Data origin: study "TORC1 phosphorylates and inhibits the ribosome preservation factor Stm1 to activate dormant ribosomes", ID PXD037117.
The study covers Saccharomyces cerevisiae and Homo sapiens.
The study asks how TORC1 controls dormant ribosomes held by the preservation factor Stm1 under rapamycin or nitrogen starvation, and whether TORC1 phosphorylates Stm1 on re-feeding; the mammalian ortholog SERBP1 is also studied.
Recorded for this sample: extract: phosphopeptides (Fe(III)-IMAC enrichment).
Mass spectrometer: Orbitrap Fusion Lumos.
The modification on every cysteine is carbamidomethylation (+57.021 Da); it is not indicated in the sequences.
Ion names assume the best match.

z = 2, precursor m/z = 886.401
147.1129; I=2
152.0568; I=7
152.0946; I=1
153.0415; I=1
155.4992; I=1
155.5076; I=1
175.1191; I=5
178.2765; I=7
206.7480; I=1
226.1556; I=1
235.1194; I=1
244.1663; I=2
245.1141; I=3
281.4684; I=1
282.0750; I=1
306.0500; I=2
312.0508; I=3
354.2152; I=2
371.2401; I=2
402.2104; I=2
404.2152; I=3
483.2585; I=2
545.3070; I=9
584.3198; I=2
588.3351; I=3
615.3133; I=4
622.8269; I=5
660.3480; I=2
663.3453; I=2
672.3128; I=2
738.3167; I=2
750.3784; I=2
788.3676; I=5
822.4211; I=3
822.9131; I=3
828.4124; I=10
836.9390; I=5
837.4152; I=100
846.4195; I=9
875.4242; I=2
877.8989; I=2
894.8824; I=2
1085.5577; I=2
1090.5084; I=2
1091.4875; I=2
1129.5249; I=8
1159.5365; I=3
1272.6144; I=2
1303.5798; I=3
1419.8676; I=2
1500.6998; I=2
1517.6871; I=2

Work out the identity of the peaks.
175.1191 y1, 371.2401 y3, 545.3070 y5, 875.4242 y8, 1090.5084 y10, 402.2104 b4, 354.2152 y3-17, 1159.5365 y11-98, 1272.6144 y12-98, 584.3198 b6-98, 1129.5249 b11-98, 1303.5798 b13-98, 837.4152 precursor-98^2, 877.8989 precursor-17^2

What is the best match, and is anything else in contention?
  SSARLS[Phospho]QSSQDSSPVR (0.90)
  SSARLSQS[Phospho]SQDSSPVR (0.05)

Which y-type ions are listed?
y1, y3, y5, y8 and y10.